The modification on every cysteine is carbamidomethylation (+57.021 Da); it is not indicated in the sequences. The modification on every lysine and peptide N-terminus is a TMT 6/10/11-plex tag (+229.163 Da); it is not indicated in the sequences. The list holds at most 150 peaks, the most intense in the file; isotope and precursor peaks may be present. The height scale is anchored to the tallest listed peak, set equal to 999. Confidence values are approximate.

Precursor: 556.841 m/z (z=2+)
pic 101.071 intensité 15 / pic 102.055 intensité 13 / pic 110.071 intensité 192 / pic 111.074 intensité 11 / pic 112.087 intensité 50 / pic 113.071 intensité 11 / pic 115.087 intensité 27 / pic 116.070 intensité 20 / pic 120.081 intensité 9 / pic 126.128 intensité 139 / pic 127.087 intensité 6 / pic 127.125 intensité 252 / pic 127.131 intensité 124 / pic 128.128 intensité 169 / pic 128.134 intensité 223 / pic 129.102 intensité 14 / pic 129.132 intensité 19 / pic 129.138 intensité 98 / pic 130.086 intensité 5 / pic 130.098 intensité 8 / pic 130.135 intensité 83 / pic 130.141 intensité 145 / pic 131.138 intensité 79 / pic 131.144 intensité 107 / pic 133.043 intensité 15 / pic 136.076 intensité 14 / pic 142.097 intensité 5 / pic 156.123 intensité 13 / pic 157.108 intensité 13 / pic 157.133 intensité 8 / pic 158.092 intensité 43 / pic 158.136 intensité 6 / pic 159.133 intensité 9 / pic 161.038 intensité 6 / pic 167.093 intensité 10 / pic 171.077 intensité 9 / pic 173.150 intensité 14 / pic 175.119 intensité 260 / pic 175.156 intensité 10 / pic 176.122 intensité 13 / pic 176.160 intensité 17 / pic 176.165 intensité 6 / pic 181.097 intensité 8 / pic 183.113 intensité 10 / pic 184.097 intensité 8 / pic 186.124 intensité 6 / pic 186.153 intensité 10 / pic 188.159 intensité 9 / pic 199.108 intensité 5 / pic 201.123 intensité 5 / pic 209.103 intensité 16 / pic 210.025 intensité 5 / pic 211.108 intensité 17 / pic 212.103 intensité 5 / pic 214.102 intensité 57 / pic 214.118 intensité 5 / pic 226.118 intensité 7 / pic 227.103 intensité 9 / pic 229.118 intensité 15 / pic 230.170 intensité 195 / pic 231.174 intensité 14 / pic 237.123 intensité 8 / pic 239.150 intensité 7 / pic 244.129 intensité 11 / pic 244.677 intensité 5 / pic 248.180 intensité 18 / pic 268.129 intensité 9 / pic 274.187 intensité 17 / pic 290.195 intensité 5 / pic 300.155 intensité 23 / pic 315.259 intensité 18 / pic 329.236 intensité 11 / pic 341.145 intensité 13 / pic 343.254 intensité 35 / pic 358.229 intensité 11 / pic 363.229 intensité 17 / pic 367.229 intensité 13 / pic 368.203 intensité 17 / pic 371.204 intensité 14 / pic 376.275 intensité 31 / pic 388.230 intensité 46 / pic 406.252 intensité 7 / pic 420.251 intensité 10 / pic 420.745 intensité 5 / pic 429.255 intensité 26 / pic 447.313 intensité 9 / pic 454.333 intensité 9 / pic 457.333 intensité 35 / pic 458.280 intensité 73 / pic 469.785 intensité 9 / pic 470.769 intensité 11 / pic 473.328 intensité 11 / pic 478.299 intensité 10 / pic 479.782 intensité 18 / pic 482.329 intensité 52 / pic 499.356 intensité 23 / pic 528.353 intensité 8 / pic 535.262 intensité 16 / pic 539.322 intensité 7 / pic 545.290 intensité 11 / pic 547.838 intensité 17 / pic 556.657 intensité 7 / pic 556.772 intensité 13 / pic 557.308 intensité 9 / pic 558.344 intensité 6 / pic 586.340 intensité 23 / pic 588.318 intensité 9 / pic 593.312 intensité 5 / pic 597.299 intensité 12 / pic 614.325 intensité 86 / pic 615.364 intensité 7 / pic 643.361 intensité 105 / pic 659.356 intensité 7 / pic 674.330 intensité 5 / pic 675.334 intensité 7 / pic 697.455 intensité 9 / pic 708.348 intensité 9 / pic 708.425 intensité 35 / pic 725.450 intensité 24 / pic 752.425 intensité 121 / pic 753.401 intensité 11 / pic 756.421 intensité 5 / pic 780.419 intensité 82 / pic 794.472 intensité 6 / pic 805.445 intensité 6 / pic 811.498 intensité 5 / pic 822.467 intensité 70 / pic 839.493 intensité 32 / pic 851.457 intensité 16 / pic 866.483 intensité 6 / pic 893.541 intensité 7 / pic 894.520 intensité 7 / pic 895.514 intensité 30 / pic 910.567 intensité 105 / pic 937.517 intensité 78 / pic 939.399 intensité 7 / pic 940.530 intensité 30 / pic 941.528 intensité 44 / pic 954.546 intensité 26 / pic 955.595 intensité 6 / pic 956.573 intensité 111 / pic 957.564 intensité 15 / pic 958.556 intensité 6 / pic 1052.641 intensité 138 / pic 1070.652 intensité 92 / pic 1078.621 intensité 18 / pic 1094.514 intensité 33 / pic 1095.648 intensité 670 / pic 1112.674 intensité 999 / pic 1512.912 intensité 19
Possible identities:
  LRPENVR 95%
Monoisotopic mass: 1111.6665 Da | Explained intensity: 54% | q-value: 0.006 | From protein: Insulin-degrading enzyme (IDE, P14735) | Location: 471-477 | Taxon: Homo sapiens | Residues the ladder does not order: P3-E4
Labelled peaks: 102.055 immonium E, 112.087 immonium R-NH3, 126.128 reporter, 127.125 reporter, 127.131 reporter, 128.128 reporter, 128.134 reporter, 129.132 reporter, 129.138 reporter, 130.135 reporter, 130.141 reporter, 131.138 reporter, 131.144 reporter, 157.108 y1-H2O+, 158.092 y1-NH3+, 175.119 y1+, 176.122 y1+ iso1, 230.170 intact tag, 231.174 intact tag iso1, 274.187 y2+, 315.259 a1+, 343.254 b1+, 363.229 b4++, 371.204 y3-NH3+, 388.230 y3+, 420.251 b5++, 469.785 b6++, 482.329 b2-NH3+, 499.356 b2+, 547.838 parent-H2O++, 597.299 y5-NH3+, 614.325 y5+, 697.455 a4+, 708.425 b4-NH3+, 725.450 b4+, 753.401 y6-NH3+, 811.498 a5+, 822.467 b5-NH3+, 839.493 b5+, 1112.674 parent+

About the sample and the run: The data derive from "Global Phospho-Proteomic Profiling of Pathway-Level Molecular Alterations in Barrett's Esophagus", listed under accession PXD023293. Source species: Homo sapiens. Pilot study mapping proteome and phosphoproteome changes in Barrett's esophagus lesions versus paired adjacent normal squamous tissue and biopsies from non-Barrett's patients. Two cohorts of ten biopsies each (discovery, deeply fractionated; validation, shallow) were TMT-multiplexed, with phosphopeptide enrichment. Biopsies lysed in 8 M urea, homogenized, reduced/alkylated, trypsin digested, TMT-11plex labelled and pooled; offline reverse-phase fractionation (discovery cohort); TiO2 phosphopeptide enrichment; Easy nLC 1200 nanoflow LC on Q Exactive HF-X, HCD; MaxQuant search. Enzyme: trypsin. The data come from Q Exactive HF-X. Fragment m/z values are singly charged equivalents where a charge could be assigned, and as recorded otherwise.